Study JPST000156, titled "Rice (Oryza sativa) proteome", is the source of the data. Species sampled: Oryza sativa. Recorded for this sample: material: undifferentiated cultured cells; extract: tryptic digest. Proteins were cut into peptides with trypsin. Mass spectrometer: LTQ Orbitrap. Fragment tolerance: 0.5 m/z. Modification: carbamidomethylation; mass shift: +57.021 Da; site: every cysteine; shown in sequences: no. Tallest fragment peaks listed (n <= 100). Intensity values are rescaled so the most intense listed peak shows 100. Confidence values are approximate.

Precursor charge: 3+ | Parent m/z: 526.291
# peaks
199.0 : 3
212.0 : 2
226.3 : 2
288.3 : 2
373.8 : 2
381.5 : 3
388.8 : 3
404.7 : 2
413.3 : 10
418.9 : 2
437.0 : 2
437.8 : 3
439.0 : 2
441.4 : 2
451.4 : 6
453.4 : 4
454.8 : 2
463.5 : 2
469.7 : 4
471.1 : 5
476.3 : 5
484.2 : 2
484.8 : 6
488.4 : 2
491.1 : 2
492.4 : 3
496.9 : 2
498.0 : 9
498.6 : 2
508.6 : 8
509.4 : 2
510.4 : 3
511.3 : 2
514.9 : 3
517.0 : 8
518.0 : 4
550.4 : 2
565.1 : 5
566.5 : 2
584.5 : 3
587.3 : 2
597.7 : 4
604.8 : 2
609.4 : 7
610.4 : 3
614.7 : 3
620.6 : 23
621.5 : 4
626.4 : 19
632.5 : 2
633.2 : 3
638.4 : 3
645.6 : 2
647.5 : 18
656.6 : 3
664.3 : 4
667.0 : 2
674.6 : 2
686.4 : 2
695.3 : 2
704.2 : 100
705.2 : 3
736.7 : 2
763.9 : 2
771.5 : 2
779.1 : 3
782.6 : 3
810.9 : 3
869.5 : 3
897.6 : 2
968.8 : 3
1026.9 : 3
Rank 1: AVLQDVDKVVEYAK, 99%
Chemical formula: C71H117N17O23 | Matched intensity: 39% | Bonds covered: 5 of 13 | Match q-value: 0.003 | Source protein: Glutathione S-transferase (OsJ_32235, Q7G7G1) | Residues: 210-223 | Protein's organism: Oryza sativa | Measured neutral mass: 1575.851 Da | Stretches of unproven order: A1-V2, Q4-V6, D7-K8, V10-K14
Ion assignments: 484.8 = b9^2+ | 626.4 = b6 | 647.5 = y11^2+ | 704.2 = y12^2+ | 869.5 = b8